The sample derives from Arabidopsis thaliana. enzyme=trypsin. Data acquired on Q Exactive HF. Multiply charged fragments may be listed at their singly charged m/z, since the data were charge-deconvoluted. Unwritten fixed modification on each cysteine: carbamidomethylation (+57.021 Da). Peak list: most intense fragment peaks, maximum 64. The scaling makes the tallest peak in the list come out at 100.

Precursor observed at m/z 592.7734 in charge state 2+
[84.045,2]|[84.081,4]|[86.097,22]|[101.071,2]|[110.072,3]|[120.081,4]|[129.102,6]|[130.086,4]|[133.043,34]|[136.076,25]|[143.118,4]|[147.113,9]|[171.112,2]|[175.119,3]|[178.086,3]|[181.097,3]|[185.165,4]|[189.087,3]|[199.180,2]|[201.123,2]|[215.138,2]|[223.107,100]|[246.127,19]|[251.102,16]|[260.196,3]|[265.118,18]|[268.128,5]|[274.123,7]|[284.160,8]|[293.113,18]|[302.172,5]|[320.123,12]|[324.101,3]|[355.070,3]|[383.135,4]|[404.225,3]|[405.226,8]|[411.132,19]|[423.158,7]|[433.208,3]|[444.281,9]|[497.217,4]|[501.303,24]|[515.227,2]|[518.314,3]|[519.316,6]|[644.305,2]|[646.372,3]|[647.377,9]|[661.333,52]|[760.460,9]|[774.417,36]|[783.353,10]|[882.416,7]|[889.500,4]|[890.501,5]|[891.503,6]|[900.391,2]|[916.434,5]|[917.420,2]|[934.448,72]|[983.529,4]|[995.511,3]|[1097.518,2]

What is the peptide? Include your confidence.
  SYCICGPSLK: 99%

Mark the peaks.
84.08	immonium K-NH3
86.10	immonium L/I
129.10	y(1)-H2O
130.09	y(1)-NH3
133.04	immonium C(cam)
136.08	immonium Y
147.11	y(1)
201.12	int. SL
223.11	a(2)
246.13	int. CI-CO
251.10	b(2)
260.20	y(2)
274.12	int. CI
324.10	int. YC
383.14	a(3)
411.13	b(3)
444.28	y(4)
501.30	y(5)
644.31	y(6)-NH3
661.33	y(6)
774.42	y(7)
916.43	y(8)-H2O
917.42	y(8)-NH3
934.45	y(8)
1097.52	y(9)

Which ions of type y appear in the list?
y1, y2, y4, y5, y6, y7, y8 and y9.